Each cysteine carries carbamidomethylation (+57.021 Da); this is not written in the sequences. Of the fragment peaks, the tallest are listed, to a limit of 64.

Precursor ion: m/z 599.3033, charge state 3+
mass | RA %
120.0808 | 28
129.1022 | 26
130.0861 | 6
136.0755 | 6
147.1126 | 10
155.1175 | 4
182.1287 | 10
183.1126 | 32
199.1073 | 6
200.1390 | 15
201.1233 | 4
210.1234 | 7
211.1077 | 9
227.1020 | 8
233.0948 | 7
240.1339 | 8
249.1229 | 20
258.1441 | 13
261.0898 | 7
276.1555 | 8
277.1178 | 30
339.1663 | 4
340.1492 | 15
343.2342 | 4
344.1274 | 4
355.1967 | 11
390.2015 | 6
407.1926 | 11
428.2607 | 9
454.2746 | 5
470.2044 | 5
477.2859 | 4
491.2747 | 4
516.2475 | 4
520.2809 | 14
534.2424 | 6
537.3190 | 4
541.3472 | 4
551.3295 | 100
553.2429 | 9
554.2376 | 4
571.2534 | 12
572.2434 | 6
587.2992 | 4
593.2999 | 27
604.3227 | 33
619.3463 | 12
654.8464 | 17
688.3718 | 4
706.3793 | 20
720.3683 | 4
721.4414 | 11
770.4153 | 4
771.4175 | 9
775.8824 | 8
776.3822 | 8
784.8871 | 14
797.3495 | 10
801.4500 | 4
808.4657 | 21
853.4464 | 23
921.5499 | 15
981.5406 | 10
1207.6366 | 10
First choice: QVEMTPEKFSVLMEK
Posterior probability: 99%
Alternative assignments: none close
Modified residues: none | Formula: C79H130N18O25S2 | Theoretical neutral mass: 1794.8896 Da | Precursor error: -0.8 ppm | Intensity explained: 56% | Bond coverage: 12 of 14 | Protein: Fanconi anemia group E protein (FANCE, Q9HB96) | Protein positions: 461-475 | Organism: Homo sapiens | Observed mass: 1794.888 Da
Fragment annotation:
147.1126	y1
276.1555	y2
407.1926	y3
520.2809	y4
619.3463	y5
706.3793	y6
853.4464	y7
981.5406	y8
491.2747	y8²⁺
1207.6366	y10
604.3227	y10²⁺
654.8464	y11²⁺
720.3683	y12²⁺
784.8871	y13²⁺
129.1022	y1-H2O
130.0861	y1-NH3
258.1441	y2-H2O
688.3718	y6-H2O
775.8824	y13-H2O²⁺
210.1234	b2-H2O
211.1077	b2-NH3
339.1663	b3-H2O
340.1492	b3-NH3
470.2044	b4-H2O
571.2534	b5-H2O
572.2434	b5-NH3
797.3495	b7-H2O
200.1390	a2
593.2999	parent-H2O³⁺
199.1073	TP internal
227.1020	PE internal
233.0948	MT internal
261.0898	EM internal
355.1967	PEK internal
120.0808	F immonium
776.3822	y13-H2O²⁺ iso1

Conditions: The biological material was derived from Homo sapiens. Digestion protease: trypsin. Ion dissociation was performed by HCD.